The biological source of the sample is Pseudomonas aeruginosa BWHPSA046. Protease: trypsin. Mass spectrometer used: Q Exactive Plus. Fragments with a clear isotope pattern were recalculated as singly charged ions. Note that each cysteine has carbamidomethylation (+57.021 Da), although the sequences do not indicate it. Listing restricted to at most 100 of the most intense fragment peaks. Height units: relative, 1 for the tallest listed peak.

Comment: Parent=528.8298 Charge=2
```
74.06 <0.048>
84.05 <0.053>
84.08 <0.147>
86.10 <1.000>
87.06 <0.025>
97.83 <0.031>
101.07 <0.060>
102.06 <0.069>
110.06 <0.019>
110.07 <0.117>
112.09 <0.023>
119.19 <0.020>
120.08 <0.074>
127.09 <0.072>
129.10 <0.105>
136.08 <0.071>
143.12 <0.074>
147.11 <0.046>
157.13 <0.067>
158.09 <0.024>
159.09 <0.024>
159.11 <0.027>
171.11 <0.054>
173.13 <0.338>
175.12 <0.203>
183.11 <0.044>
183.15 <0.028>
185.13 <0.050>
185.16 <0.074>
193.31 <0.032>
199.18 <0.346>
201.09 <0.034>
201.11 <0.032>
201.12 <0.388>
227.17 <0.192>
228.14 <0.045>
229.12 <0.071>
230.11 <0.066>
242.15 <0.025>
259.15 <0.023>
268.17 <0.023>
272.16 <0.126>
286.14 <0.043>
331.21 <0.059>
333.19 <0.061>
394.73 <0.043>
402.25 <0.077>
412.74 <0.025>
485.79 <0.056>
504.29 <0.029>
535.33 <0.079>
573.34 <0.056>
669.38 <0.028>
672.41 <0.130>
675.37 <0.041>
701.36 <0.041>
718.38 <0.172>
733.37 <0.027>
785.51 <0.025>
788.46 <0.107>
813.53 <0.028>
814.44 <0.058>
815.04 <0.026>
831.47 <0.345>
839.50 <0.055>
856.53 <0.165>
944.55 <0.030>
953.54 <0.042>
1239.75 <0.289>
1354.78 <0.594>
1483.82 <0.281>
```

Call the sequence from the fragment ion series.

A neutral mass of 1055.645 Da follows from the precursor at m/z 528.8298 with charge 2+.

The y series goes from the C-terminus, and its starting value is water plus a proton (19.018):
y1 175.12: +156.10 = R
y ion 331.21: +156.09 = a gap that may be R, or G + V (this step gives no order)
y ion 402.25: +71.04 = A
y ion 573.34: +171.09 = K(+43.01)
y ion 672.41: +99.07 = V
y ion 785.51: +113.10 = L/I
y ion 856.53: +71.02 = A
Delta (MH+ - last y): 200.12 = a gap that may be L/I + S, or T + V (this step gives no order)

In the b series, reading runs from the N-terminus and begins at a proton (1.007):
b2 201.12: +200.11 = a gap that may be L/I + S, or T + V (this step gives no order)
b3 272.16: +71.04 = A

Reading, N- to C-terminus: [200.11]ALVK(carb)A[156.09]R (unresolved stretches are given as masses). L = Leu or Ile.

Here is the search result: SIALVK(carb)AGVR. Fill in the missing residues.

200.11 = SI (calculated 200.116)
156.09 = GV (calculated 156.090)
The whole peptide comes to 1055.645 Da, against 1055.645 measured.

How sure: very likely
Marked peaks: 86.10: imm(L/I); 112.09: imm(R-NH3); 158.09: y1-NH3; 173.13: a2; 175.12: y1; 183.11: b2-H2O; 201.12: b2; 228.14: AGV internal; 272.16: b3; 331.21: y3; 402.25: y4; 573.34: y5; 672.41: y6; 785.51: y7; 839.50: y8-NH3; 856.53: y8